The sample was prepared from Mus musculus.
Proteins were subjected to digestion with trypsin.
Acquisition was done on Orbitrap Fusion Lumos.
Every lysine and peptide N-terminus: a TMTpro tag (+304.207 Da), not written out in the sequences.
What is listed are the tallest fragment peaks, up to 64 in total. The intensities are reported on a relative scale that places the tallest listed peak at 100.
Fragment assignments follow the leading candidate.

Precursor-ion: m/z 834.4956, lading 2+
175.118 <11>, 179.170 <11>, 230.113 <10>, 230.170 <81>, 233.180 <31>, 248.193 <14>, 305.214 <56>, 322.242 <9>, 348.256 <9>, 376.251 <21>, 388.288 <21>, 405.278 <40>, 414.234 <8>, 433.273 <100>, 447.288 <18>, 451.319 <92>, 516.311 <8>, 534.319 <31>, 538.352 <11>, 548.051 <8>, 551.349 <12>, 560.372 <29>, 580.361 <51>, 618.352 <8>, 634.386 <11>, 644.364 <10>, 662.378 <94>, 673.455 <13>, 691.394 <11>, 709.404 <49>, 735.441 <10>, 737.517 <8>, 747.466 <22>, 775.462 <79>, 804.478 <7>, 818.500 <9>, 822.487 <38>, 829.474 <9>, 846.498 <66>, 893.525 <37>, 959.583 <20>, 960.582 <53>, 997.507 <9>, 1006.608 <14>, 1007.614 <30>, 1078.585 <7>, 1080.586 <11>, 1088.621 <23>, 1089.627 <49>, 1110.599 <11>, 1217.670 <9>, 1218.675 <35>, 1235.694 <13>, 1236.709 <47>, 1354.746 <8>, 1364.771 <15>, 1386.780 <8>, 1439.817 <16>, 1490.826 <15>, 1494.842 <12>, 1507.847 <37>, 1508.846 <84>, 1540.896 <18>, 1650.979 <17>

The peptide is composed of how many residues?
9 residues in total.

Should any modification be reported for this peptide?
Nope.

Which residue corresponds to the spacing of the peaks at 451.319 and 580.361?
The difference is 129.042, which corresponds to glutamate (E), residue mass 129.043.

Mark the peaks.
230.113 → internal TQ
305.214 → cleaved tag
405.278 → a1
414.234 → internal TQLA
433.273 → b1
451.319 → y1
516.311 → b2-H2O
534.319 → b2
580.361 → y2
634.386 → a3
644.364 → b3-H2O
662.378 → b3
691.394 → y3-H2O
709.404 → y3
747.466 → a4
775.462 → b4
804.478 → y4-H2O
818.500 → a5
822.487 → y4
829.474 → b5-NH3
846.498 → b5
893.525 → y5
959.583 → b6
1006.608 → y6
1088.621 → b7
1217.670 → b8

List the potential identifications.
QTQLALEEK
Confidence in the match: high, 99%

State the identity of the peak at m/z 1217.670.
Identity of m/z 1217.670: b8 - the first 8 residues (QTQLALEE), charge 1+.

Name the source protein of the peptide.
Plasmalemma vesicle-associated protein (Plvap, Q91VC4), residues 340 to 348.

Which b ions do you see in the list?
b1, b2, b3, b4, b5, b6, b7 and b8.

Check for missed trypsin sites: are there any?
There are none.